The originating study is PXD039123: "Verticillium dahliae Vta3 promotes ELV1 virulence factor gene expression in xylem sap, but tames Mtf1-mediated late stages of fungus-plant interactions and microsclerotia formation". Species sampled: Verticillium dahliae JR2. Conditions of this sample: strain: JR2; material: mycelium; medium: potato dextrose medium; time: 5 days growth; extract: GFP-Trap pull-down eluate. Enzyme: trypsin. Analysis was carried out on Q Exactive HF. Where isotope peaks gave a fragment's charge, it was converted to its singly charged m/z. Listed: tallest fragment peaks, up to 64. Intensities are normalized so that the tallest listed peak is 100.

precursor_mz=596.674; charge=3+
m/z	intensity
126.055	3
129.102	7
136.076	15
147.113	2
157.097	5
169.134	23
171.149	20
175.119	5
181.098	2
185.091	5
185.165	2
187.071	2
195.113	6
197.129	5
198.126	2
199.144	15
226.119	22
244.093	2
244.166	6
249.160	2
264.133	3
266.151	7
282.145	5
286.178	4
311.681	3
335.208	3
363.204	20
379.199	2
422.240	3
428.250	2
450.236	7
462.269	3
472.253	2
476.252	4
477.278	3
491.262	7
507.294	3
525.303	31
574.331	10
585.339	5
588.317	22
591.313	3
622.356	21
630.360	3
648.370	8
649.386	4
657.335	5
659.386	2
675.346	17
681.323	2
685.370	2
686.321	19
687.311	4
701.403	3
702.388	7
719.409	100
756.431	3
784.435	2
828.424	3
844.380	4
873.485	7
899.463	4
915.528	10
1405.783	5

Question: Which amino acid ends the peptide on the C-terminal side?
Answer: Lysine, written K.

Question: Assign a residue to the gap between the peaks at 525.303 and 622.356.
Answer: The two peaks differ by 97.053; this matches proline (P), residue mass 97.053.

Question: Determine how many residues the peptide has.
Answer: It contains 18 residues.

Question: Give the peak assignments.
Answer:
* 147.11 = y1
* 244.17 = y2
* 428.25 = y4
* 525.30 = y5
* 622.36 = y6
* 311.68 = y6^2+
* 719.41 = y7
* 915.53 = y9
* 1405.78 = y14
* 199.14 = b2
* 286.18 = b3
* 648.37 = b7
* 873.49 = b9
* 129.10 = y1-18
* 157.10 = y3-18^2+
* 507.29 = y5-18
* 701.40 = y7-18
* 702.39 = y7-17
* 462.27 = b5-18
* 630.36 = b7-18
* 171.15 = a2
* 169.13 = int. PV-28
* 185.09 = int. SP
* 195.11 = int. PP
* 197.13 = int. PV
* 226.12 = int. PQ
* 264.13 = int. SPP-18
* 266.15 = int. PPA
* 282.15 = int. SPP
* 363.20 = int. PPPA
* 379.20 = int. SPPP
* 422.24 = int. PQPV
* 476.25 = int. PPPPS
* 491.26 = int. PPAPQ
* 585.34 = int. PVPPPP
* 588.32 = int. PPPAPQ

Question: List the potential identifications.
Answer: VVSPPPAPQPVPPPPSPK
Certainty: 0.99
Not ruled out: none

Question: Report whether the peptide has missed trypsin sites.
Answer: It has none.